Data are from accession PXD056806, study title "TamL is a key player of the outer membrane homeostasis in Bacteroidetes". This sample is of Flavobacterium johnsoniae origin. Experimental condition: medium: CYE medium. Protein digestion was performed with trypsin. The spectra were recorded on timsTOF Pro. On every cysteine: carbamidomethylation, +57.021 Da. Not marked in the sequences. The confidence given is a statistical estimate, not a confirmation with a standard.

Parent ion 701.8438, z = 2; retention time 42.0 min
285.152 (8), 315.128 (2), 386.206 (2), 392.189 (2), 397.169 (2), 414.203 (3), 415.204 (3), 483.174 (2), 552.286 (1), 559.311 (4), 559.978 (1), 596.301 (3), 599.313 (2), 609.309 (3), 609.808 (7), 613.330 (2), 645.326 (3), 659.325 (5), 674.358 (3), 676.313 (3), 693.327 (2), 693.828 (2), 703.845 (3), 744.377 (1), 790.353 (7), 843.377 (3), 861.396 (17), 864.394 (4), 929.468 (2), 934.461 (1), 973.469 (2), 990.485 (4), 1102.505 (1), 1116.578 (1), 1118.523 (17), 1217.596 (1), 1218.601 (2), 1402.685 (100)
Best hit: NAVEKAMSYAYR
Probability: 0.99
Molecular formula: C61H95N17O19S
Backbone bonds with an ion: 6 of 11
Source protein: Large ribosomal subunit protein bL20 (rplT, A5FP04)
Residues: 37-48
Organism: Flavobacterium johnsoniae
Precursor neutral mass: 1401.673 Da
Fragment annotation:
659.325  y5+
790.353  y6+
861.396  y7+
1118.523  y9+
1217.596  y10+
609.309  y10++
285.152  b3+
414.203  b4+
613.330  b6+
744.377  b7+
392.189  y3-NH3+
843.377  y7-H2O+
397.169  b4-NH3+
596.301  b6-NH3+
386.206  a4+
693.327  precursor-NH3++
1402.685  precursor+
693.828  precursor-NH3++ isotope
1218.601  y10+ isotope